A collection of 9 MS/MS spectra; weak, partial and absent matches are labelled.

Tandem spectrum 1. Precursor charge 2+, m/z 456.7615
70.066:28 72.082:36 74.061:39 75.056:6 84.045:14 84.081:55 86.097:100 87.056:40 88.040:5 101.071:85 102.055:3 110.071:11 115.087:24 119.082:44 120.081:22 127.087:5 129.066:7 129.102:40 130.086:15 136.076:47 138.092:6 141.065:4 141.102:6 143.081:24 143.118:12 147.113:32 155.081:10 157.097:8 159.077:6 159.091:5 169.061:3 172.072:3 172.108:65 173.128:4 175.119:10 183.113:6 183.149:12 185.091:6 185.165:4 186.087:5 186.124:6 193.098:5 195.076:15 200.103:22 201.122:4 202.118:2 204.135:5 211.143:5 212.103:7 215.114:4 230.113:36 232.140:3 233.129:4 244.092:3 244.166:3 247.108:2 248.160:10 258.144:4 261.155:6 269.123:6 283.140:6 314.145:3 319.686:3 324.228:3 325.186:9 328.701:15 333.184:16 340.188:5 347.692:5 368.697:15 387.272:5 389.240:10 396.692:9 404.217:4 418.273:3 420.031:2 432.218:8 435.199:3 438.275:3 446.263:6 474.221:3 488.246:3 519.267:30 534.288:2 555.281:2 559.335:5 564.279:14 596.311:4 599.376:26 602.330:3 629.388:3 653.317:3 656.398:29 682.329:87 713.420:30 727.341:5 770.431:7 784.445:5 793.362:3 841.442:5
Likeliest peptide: [Carbamidomethyl]-AANPILEK 35%
Interpreted peaks:
147.113 → y1+ +K
389.240 → y3+ +LE
599.376 → y5+ +PI
713.420 → y6+ +N
129.066 → b1+ +[Carbamidomethyl]-A
200.103 → b2+ +A
314.145 → b3+ +N
129.102 → y1-H2O+
130.086 → y1-NH3+
258.144 → y2-H2O+
101.071 → a1+
172.108 → a2+
283.140 → int ANP
324.228 → int PIL
325.186 → int NPI
70.066 → P immonium
84.045 → E-H2O immonium
84.081 → K-NH3 immonium
86.097 → L/I immonium
87.056 → N immonium
102.055 → E immonium

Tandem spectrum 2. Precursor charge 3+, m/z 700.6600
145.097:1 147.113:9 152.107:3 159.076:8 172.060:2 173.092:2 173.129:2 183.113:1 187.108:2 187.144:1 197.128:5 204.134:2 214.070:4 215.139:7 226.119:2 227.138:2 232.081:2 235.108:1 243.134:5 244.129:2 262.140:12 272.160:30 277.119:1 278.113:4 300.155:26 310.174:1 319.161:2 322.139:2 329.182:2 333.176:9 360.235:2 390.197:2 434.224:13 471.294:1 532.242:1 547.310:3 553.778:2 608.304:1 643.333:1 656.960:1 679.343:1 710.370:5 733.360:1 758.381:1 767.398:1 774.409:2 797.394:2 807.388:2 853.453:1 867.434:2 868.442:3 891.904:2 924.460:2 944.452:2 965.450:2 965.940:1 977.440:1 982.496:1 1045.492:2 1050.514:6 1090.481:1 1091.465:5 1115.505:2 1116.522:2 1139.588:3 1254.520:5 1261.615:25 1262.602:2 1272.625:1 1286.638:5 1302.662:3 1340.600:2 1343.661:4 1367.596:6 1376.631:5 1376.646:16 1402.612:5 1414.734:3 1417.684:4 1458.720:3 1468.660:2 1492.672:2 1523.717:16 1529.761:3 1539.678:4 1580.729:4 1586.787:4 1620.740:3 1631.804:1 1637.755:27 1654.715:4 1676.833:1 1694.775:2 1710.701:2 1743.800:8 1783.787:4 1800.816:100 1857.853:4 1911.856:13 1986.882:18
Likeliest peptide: LGYQKYQTDGPTWE[Carbamidomethyl]NDK 15% or LGYQKYQTD[Carbamidomethyl]GPTWENDK 10%
Interpreted peaks (top candidate):
147.113 → y1+ +K
262.140 → y2+ +D
1986.882 → y16+
982.496 → b8+
977.440 → b16++
244.129 → y2-H2O+
1620.740 → y13-H2O+
1911.856 → y15-H2O+

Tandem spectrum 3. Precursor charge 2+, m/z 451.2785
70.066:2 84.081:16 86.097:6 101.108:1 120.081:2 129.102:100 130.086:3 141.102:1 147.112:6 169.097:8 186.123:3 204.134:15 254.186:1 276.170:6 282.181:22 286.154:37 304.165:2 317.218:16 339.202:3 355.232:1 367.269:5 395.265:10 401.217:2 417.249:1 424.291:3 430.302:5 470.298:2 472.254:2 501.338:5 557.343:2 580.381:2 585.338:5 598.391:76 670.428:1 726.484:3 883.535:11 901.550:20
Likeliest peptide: [Formyl]-FKPAILGK 90%
Theoretical neutral mass: 900.5433 Da
Bonds covered: 7 of 7
Protein: Type IX secretion system membrane protein PorP/SprF (Fjoh_3951, A5FCV6)
Residues: 209-216
Interpreted peaks:
147.112 → y1+ +K
204.134 → y2+ +G
317.218 → y3+ +L
430.302 → y4+ +I
501.338 → y5+ +A
598.391 → y6+ +P
726.484 → y7+ +K
304.165 → b2+ +[Formyl]-FK
401.217 → b3+ +P
472.254 → b4+ +A
585.338 → b5+ +I
129.102 → y1-H2O+
130.086 → y1-NH3+
186.123 → y2-H2O+
355.232 → y7-NH3++
286.154 → b2-H2O+
276.170 → a2+
557.343 → a5+
901.550 → precursor+
141.102 → int PA-CO
169.097 → int PA
282.181 → int PAI
395.265 → int PAIL
70.066 → P immonium
84.081 → K-NH3 immonium
86.097 → L/I immonium
101.108 → K immonium
120.081 → F immonium

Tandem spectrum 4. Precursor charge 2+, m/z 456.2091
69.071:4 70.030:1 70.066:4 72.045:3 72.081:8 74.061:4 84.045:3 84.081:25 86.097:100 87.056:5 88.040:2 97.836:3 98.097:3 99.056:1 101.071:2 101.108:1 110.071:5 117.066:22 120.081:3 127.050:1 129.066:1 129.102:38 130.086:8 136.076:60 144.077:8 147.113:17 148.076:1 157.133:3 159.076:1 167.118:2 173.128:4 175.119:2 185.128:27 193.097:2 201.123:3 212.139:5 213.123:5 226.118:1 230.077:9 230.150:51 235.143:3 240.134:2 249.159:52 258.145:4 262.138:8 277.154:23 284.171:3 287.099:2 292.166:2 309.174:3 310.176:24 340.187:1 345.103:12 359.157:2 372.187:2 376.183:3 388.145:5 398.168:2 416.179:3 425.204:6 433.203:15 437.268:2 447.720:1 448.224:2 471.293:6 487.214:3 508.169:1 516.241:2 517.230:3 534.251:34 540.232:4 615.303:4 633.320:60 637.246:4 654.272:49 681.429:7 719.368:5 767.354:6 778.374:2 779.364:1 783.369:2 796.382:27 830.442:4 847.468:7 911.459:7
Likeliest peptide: [Carbamidomethyl]-SINDDYK 90%
Theoretical neutral mass: 910.4032 Da
Bonds covered: 6 of 6
Interpreted peaks:
147.113 → y1+ +K
310.176 → y2+ +Y
425.204 → y3+ +D
540.232 → y4+ +D
654.272 → y5+ +N
767.354 → y6+ +I
258.145 → b2+ +[Carbamidomethyl]-SI
372.187 → b3+ +N
487.214 → b4+ +D
129.102 → y1-H2O+
130.086 → y1-NH3+
292.166 → y2-H2O+
637.246 → y5-NH3+
240.134 → b2-H2O+
117.066 → a1+
230.150 → a2+
230.077 → int ND
345.103 → int NDD
508.169 → int NDDY
84.081 → K-NH3 immonium
86.097 → L/I immonium
87.056 → N immonium
88.040 → D immonium
101.108 → K immonium
136.076 → Y immonium

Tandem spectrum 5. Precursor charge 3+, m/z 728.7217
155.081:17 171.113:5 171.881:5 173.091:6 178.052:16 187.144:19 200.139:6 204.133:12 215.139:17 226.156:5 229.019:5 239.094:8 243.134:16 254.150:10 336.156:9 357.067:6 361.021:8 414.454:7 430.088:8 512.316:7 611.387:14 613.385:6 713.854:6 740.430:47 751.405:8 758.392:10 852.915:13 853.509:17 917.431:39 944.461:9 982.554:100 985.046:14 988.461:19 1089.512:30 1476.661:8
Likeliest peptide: RIELVELEITADNNE[Carbamidomethyl]QIK 15% or RIELVELEITAD[Carbamidomethyl]NNEQIK 15% or RIELVELEITADNNEQIK[Carbamidomethyl] 10%
Interpreted peaks (top candidate):
917.431 → y7+
988.461 → y8+ +A
1089.512 → y9+ +T
512.316 → b4+
611.387 → b5+ +V
740.430 → b6+ +E
853.509 → b7+ +L
982.554 → b8+ +E
713.854 → y12-H2O++
155.081 → int TA-H2O
173.091 → int TA
187.144 → int IT-CO
215.139 → int IT
243.134 → int IE

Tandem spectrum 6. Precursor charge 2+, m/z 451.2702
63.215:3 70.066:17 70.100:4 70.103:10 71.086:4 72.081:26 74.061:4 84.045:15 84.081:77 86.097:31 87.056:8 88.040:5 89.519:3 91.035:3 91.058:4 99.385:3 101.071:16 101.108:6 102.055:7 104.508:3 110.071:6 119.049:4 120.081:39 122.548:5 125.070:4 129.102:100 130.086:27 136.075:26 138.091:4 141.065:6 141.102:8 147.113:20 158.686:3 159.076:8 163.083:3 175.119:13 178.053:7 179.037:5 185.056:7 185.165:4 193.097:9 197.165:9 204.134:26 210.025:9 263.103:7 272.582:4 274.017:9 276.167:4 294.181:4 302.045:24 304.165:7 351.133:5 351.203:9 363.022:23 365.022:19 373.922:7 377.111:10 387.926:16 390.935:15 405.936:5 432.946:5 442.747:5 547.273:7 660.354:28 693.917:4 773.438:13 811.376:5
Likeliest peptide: KLIDVE[Carbamidomethyl]K 35% or KLID[Carbamidomethyl]VEK 20% or KLIEEAAK 15%
Interpreted peaks (top candidate):
147.113 → y1+ +K
547.273 → y4+ +DVE[Carbamidomethyl]
660.354 → y5+ +I
773.438 → y6+ +L
129.102 → y1-H2O+
130.086 → y1-NH3+
101.108 → a1+
72.081 → V immonium
84.081 → K-NH3 immonium
86.097 → L/I immonium
88.040 → D immonium

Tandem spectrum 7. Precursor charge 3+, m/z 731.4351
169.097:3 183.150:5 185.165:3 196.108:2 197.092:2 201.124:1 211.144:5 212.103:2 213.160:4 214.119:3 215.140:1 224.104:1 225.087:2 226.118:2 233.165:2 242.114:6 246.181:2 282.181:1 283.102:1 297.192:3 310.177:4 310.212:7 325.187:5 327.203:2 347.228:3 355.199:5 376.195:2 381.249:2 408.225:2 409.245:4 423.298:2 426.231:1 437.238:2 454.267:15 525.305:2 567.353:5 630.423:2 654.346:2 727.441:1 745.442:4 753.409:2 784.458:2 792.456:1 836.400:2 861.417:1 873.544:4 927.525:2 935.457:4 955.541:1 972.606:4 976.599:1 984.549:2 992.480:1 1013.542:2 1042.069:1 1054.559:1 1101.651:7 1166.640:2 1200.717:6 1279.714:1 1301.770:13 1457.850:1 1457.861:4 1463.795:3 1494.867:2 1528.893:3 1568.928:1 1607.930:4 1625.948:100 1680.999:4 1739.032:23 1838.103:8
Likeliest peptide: [Carbamidomethyl]-SPIVIPAGVTVEVKDGIITVK 70%
Interpreted peaks:
246.181 → y2+ +VK
347.228 → y3+ +T
630.423 → y6+ +GII
745.442 → y7+ +D
873.544 → y8+ +K
972.606 → y9+ +V
1101.651 → y10+ +E
1200.717 → y11+ +V
1301.770 → y12+ +T
1457.861 → y14+ +GV
1528.893 → y15+ +A
1625.948 → y16+ +P
1739.032 → y17+ +I
1838.103 → y18+ +V
242.114 → b2+ +[Carbamidomethyl]-SP
355.199 → b3+ +I
454.267 → b4+ +V
567.353 → b5+ +I
792.456 → b8+ +PAG
727.441 → y7-H2O+
1607.930 → y16-H2O+
224.104 → b2-H2O+
214.119 → a2+
327.203 → a3+
169.097 → int PA
183.150 → int PI-CO
185.165 → int IV-CO
201.124 → int VT
211.144 → int PI
213.160 → int IV
215.140 → int IT
226.118 → int PAG
282.181 → int IPA
310.212 → int PIV
325.187 → int PAGV
381.249 → int VIPA
423.298 → int PIVI
525.305 → int PAGVTV

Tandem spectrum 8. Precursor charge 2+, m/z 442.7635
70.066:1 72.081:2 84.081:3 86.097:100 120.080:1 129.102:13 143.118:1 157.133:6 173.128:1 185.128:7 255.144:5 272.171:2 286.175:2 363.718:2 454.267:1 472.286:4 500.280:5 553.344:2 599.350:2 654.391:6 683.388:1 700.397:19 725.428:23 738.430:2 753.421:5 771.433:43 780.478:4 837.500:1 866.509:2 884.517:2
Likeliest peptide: no reliable match

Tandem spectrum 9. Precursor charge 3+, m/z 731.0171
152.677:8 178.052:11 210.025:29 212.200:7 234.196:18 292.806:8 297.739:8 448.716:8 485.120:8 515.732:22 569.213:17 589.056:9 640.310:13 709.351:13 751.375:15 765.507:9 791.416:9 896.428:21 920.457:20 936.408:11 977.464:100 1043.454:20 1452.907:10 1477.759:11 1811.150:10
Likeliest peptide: RPAEADAQGM[Oxidation]VQEDETVSIK selected as M+1 90%
Theoretical neutral mass: 2189.0270 Da
Bonds covered: 5 of 19
Protein: Chaperone protein DnaJ (dnaJ, A0A1M5JP39)
Residues: 200-219
Interpreted peaks:
791.416 → y7+
920.457 → y8+ +E
640.310 → b6+
896.428 → b9+ +AQG
448.716 → b9++
1043.454 → b10+ +M[Oxidation]
709.351 → precursor-CH4SO+++

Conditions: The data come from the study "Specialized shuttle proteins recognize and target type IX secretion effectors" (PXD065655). The sample analysed here came from Flavobacterium johnsoniae. The proteins underwent trypsin digestion. Acquisition was done on Q Exactive Plus. These are deconvoluted peaks, so an ion of higher charge, the precursor included, can appear at its 1+ m/z.